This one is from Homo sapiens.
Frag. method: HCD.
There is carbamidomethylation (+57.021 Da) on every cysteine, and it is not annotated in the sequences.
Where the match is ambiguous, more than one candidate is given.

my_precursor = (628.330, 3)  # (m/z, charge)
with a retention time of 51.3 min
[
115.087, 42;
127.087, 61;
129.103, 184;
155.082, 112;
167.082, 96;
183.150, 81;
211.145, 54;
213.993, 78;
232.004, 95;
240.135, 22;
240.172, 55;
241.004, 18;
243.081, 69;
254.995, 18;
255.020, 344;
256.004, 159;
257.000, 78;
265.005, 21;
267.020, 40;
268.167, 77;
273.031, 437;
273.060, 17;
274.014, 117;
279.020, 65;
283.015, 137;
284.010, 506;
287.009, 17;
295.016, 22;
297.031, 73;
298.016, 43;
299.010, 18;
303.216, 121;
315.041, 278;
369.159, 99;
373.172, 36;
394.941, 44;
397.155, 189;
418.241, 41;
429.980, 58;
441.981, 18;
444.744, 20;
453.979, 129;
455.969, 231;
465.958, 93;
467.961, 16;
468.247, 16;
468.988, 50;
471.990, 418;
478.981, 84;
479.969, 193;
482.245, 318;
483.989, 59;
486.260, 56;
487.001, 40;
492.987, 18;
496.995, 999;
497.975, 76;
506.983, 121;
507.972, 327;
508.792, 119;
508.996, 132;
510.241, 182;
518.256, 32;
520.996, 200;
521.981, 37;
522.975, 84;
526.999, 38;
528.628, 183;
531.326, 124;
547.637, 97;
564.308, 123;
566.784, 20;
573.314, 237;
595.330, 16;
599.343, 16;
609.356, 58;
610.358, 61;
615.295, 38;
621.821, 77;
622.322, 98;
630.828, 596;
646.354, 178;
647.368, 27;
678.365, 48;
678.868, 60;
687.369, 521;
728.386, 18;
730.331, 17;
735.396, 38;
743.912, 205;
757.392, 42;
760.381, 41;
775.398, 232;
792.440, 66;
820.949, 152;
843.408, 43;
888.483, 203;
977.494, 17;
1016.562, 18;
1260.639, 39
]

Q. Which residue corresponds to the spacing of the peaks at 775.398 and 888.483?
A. The difference is 113.085, which corresponds to leucine or isoleucine (L/I), residue mass 113.084.

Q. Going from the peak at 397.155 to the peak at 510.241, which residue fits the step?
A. The gap amounts to 113.086; the matching residue is leucine or isoleucine (L/I) at residue mass 113.084.

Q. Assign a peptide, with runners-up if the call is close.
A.
1. (-17.03)-QMGPLIDEKLEDIDRK 99%

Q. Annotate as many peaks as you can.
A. 129.103: y1-H2O+, 243.081: b2+, 268.167: internal-GPL, 303.216: y2+, 369.159: a4+, 373.172: internal-DEK, 397.155: b4+, 418.241: y3+, 444.744: y7++, 482.245: a5+, 486.260: internal-IDEK, 508.792: y8++, 510.241: b5+, 528.628: y13+++, 531.326: y4+, 547.637: y14+++, 564.308: y9-H2O++, 573.314: y9++, 621.821: y10-H2O++, 622.322: precursor-H2O+++, 630.828: y10++, 646.354: y5+, 678.365: y11-H2O++, 678.868: y11-H2O++ isotope, 687.369: y11++, 735.396: y12-NH3++, 743.912: y12++, 757.392: y6-H2O+, 775.398: y6+, 792.440: y13++, 820.949: y14++, 888.483: y7+, 1260.639: y10+